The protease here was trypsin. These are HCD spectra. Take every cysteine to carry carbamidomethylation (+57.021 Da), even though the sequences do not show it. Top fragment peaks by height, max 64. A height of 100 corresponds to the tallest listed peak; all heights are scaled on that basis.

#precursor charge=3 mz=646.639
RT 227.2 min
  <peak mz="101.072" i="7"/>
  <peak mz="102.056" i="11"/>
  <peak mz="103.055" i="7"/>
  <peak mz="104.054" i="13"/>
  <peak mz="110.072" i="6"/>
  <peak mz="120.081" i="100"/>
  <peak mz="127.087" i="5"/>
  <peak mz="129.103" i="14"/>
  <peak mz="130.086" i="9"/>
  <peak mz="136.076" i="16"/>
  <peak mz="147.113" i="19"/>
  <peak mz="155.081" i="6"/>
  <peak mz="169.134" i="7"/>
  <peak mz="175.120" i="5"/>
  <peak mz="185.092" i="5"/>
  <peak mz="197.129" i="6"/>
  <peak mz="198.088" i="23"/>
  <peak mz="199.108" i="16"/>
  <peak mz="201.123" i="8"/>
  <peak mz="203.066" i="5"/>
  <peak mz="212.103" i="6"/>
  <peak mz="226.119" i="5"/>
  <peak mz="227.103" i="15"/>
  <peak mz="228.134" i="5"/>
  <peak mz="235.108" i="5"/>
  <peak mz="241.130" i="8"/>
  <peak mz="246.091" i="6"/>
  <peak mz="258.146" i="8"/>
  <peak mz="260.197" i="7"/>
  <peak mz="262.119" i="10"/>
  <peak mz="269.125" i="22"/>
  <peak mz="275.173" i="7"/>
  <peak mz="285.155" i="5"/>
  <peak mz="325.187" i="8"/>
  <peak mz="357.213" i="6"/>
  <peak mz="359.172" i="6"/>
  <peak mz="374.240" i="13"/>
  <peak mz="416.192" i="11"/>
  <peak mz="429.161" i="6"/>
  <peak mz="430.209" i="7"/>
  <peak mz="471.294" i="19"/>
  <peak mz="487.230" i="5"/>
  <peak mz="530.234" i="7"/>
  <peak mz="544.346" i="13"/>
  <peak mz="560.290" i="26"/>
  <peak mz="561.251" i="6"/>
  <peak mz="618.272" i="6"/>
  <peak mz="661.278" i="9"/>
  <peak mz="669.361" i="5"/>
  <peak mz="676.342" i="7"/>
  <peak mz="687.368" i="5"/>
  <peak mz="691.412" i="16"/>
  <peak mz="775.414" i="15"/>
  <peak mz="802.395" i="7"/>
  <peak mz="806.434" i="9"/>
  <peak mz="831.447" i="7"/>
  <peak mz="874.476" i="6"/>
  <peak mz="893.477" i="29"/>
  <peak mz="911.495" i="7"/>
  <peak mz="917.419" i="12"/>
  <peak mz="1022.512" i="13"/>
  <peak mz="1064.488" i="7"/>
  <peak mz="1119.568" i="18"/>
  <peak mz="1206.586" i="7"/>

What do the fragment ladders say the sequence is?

The neutral mass of the precursor (m/z 646.639, 3+) is 1936.895 Da.

We read the y series from the C-terminus, starting from water plus a proton (19.018):
y1 147.113: +128.095 = K
y2 260.197: +113.084 = L/I
y3 374.240: +114.043 = N
y5 544.346: +170.106 = a gap, perhaps A + V, or G + L/I
y6 691.412: +147.066 = F
y7 806.434: +115.022 = D
y8 893.477: +87.043 = S
y9 1022.512: +129.035 = E
y10 1119.568: +97.056 = P
y11 1206.586: +87.018 = S
Delta mass, final y ion to intact peptide (MH+): 731.32 = a gap that this step does not resolve

b series, read from the N-terminus, starting from a proton (1.007):
b 198.088: +197.081 = a gap that this step does not resolve
b 269.125: +71.037 = A
b 416.192: +147.067 = F
b 530.234: +114.042 = N
b 661.278: +131.044 = M

From b 661.278, y 1206.586 and the neutral mass: 71.05 = A

Combined: <197.081>AFNMASPESDF<170.106>NLK. These steps give only the mass of each gap. L is written for L/I.

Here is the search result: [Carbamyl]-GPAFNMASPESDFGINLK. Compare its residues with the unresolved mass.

The gap of 197.081 is [Carbamyl]-GP, calculated 197.080.
The gap of 170.106 is GI, calculated 170.106.
Calculated mass 1936.899 Da; observed 1936.895 Da.

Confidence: fairly high, 90%
Peak labels: immonium E 102.056, immonium M 104.054, immonium F 120.081, y1-H2O 129.103, y1-NH3 130.086, y1 147.113, internal SP 185.092, b2 198.088, internal PE-CO 199.108, internal SD 203.066, internal PE 227.103, internal IN 228.134, a3 241.130, internal NM 246.091, y2 260.197, internal FN 262.119, b3 269.125, internal GIN 285.155, y3-NH3 357.213, y3 374.240, b4 416.192, internal PESD 429.161, internal PAFN 430.209, b5 530.234, y5 544.346, y10²⁺ 560.290, internal PAFNM 561.251, b6 661.278, y6 691.412, y7 806.434, y8 893.477, y9 1022.512, y10 1119.568, y11 1206.586